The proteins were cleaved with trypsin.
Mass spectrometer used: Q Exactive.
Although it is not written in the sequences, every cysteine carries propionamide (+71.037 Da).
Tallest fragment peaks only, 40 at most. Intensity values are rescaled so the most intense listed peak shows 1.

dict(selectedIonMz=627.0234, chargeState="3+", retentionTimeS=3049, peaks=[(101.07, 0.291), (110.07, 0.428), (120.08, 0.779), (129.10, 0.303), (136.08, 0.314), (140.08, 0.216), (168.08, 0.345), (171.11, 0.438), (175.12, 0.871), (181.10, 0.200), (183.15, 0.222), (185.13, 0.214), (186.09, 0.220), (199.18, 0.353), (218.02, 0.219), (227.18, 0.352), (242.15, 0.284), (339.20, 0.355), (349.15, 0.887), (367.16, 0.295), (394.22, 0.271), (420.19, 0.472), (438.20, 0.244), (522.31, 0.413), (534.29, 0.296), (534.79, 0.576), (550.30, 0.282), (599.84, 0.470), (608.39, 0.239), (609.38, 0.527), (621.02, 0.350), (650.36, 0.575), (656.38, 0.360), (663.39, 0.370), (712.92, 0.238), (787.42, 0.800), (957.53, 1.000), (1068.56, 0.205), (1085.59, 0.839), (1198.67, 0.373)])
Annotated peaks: 175.12 y1 +R, 522.31 y4 +SLF, 650.36 y5 +Q, 787.42 y6 +H, 394.22 y6^2, 957.53 y8 +GL, 1085.59 y9 +Q, 1198.67 y10 +I, 599.84 y10^2, 656.38 y11^2 +L, 712.92 y12^2 +L, 186.09 b2 +QG, 1068.56 y9-NH3, 534.29 y9-H2O^2, 534.79 y9-NH3^2, 168.08 b2-H2O, 367.16 b4-NH3, 438.20 b5-NH3, 550.30 b6-H2O, 663.39 b7-H2O, 101.07 a1, 621.02 precursor-H2O^3, 171.11 int(GL), 185.13 int(AL), 199.18 int(LL-CO), 227.18 int(LL), 242.15 int(IQ), 110.07 imm(H), 120.08 imm(F)
Possible sequences: {"QGPTALLIQGLHQSLFR": "confident"}
Mods: none
Explained intensity: 76%
Cleavages seen: 10 of 16
Precursor neutral mass: 1878.048 Da